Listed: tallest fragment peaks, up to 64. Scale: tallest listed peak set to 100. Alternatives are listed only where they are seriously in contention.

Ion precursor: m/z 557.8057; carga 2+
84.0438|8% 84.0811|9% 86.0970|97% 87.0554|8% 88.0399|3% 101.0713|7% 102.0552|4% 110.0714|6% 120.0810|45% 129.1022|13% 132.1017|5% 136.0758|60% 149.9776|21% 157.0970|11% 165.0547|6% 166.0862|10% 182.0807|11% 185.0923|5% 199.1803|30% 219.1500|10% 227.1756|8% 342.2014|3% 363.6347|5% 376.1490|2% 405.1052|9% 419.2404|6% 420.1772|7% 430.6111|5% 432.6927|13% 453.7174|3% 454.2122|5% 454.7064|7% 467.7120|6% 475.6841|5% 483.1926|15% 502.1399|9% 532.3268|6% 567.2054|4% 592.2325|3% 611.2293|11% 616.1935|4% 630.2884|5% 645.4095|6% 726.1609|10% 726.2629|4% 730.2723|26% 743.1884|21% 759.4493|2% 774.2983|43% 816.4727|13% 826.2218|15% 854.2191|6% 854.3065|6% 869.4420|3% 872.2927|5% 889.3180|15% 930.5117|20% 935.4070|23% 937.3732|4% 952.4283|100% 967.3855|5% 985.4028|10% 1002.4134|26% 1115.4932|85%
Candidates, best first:
#1 SPNGNLIRML [0.99]
Modifications: none
Matched intensity: 19%
Bond coverage: 7 of 9
Neutral mass: 1113.597 Da
Peak identities:
- imm L/I, 86.0970
- imm N, 87.0554
- y1, 132.1017
- a2, 157.0970
- b2, 185.0923
- y3, 419.2404
- y4, 532.3268
- y5, 645.4095
- y6, 759.4493
- y7, 816.4727
- y8, 930.5117

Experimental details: Sample from Homo sapiens. Sample details: extract: MHC class I immunoprecipitated peptides. The peptides went into the measurement without being digested by a protease. For these measurements the instrument was orbitrap.